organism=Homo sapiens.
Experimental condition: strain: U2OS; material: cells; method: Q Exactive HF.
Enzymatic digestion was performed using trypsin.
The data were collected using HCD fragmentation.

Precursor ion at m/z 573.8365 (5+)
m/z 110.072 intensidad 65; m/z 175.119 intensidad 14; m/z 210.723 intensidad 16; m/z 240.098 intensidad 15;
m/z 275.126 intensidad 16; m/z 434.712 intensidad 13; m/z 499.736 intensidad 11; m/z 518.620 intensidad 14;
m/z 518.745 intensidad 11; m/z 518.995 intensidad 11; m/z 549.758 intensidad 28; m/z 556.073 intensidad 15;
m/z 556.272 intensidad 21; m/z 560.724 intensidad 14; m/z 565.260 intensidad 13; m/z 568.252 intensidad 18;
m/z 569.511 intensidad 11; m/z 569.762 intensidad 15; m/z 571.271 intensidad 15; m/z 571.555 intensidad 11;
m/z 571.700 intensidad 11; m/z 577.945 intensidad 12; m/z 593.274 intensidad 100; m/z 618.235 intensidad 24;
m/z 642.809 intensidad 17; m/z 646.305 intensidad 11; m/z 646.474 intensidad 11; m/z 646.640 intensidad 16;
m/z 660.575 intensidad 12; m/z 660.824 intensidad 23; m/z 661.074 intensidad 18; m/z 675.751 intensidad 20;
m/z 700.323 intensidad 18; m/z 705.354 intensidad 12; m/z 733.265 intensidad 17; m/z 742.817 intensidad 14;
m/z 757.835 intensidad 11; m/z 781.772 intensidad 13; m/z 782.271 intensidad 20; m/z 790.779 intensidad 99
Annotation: 110.072 imm(H), 175.119 y1+, 434.712 y7++, 549.758 y9++, 560.724 b9++, 593.274 y10++, 618.235 b10++, 642.809 y11++, 675.751 b11++, 700.323 y12++, 705.354 y6+, 733.265 b12++, 757.835 y13++, 781.772 b13-H2O++, 782.271 b13-NH3++, 790.779 b13++
Plausible peptides: {"HRSHEEDDNDDDDVSTEYGHQAHR with an M+1 precursor": "very likely, 90%"}
Modified residues: none
Molecular formula: C113H162N40O49
Share of listed intensity explained: 59%
Cleavages seen: 10 of 23
Taxon: Homo sapiens
Measured neutral mass: 2864.146 Da (M+1 peak)
Order not shown by the fragments: H1-N9, T16-E17, G19-H23